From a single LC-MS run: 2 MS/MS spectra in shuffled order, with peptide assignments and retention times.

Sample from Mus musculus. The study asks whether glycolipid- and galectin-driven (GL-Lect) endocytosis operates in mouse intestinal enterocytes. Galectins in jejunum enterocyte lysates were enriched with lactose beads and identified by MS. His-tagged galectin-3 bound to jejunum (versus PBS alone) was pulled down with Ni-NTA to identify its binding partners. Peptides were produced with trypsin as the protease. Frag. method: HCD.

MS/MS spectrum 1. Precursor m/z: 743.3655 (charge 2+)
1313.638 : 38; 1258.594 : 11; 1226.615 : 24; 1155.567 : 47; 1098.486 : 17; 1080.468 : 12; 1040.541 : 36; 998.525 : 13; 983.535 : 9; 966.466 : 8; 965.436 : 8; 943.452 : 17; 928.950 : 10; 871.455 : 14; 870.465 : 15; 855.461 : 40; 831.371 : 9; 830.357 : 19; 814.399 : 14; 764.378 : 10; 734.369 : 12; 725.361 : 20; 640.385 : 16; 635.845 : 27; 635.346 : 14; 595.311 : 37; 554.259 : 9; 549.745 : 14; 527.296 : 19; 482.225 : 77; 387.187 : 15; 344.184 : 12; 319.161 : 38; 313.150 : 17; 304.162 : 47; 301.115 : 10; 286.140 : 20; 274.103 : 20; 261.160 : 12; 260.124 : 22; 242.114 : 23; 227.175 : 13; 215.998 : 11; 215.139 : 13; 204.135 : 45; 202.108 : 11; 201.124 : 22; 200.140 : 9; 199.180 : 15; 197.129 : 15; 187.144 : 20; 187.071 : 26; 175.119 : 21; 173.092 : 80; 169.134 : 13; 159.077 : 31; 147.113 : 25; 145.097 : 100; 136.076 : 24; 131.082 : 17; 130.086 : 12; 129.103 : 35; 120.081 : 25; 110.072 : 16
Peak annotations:
  147.113 y1 +K
  204.135 y2 +G
  319.161 y3 +D
  482.225 y4 +Y
  595.311 y5 +I
  855.461 y7 +IF
  1040.541 y9 +GQ
  1155.567 y10 +D
  1226.615 y11 +A
  1313.638 y12 +S
  173.092 b2 +TA
  260.124 b3 +S
  129.103 y1-H2O
  130.086 y1-NH3
  242.114 b3-H2O
  313.150 b4-H2O
  145.097 a2
  131.082 internal AS-CO
  159.077 internal AS
  187.071 internal AD
  261.160 internal IF
  274.103 internal SAD
  301.115 internal DGQ
  120.081 F immonium
  136.076 Y immonium
Proposed peptides:
1. TASADGQIFIYDGK	0.99
tR = 65.5 min

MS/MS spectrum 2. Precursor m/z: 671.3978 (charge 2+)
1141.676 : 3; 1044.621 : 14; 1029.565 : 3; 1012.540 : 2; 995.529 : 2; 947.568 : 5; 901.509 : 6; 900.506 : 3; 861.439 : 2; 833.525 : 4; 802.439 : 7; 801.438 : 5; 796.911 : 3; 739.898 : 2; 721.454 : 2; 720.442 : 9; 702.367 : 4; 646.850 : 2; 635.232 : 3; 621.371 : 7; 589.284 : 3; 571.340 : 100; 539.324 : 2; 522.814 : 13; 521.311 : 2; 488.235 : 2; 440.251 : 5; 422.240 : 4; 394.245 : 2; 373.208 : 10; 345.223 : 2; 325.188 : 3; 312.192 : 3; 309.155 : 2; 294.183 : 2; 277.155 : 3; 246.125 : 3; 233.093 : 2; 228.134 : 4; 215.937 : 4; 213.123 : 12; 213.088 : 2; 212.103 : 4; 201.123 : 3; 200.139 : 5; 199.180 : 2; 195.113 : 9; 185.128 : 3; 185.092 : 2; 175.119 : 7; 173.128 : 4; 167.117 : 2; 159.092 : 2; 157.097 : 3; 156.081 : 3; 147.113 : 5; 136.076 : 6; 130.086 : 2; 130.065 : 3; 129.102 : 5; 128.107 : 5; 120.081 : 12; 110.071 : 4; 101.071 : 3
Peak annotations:
  175.119 y1 +R
  345.223 y3 +GL
  621.371 y5 +YI
  720.442 y6 +V
  833.525 y7 +I
  947.568 y8 +N
  1044.621 y9 +P
  522.814 y9++
  1141.676 y10 +P
  571.340 y10++
  201.123 b2 +LS
  173.128 a2
  157.097 internal SP-CO
  167.117 internal PP-CO
  185.092 internal SP
  195.113 internal PP
  200.139 internal NI-CO
  212.103 internal PN
  228.134 internal NI
  277.155 internal YI
  309.155 internal PPN
  325.188 internal PNI
  422.240 internal PPNI
  521.311 internal PPNIV
  136.076 Y immonium
Proposed peptides:
1. LSPPNIVYIGLR	0.99
tR = 89.3 min